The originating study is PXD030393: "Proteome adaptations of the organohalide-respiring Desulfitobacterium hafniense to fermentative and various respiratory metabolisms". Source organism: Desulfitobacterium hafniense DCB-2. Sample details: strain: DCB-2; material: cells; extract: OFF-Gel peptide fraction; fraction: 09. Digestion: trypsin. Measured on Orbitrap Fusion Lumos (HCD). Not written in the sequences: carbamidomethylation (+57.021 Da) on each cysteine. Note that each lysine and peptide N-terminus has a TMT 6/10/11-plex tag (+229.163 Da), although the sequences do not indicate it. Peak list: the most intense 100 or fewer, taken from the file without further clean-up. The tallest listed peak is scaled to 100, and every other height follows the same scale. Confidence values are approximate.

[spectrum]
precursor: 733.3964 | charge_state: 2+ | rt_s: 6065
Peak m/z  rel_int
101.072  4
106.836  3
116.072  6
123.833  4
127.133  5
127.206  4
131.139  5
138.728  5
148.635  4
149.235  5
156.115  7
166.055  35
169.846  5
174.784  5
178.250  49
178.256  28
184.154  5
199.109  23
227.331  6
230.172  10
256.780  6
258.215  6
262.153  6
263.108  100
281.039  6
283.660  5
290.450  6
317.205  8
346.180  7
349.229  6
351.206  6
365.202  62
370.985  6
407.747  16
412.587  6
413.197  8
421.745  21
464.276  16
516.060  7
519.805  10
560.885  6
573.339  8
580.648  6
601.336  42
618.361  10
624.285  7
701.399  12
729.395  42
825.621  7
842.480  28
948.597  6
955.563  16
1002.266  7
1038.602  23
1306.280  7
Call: SFHQLLTFPM(ox)
Certainty: 0.98
Mods: oxidation on M10 | Molecular formula: C66[13C]4H105N14[15N]O17S | Matched intensity: 56% | Cleavages seen: 8 of 9 | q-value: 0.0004 | Species: Desulfitobacterium hafniense | Specificity: one end was not made by the enzyme
Assigned peaks: 166.055 y1 +M(ox), 263.108 y2 +P, 317.205 b1 +S, 464.276 b2 +F, 601.336 b3 +H, 729.395 b4 +Q, 842.480 b5 +L, 421.745 b5 2+, 955.563 b6 +L, 199.109 y2-CH4SO, 346.180 y3-CH4SO, 1038.602 b7-H2O, 519.805 b7-H2O 2+, 573.339 a3, 701.399 a4, 413.197 internal FHQ, 101.072 Q immonium, 230.172 tag ion, 127.133 reporter ion, 131.139 reporter ion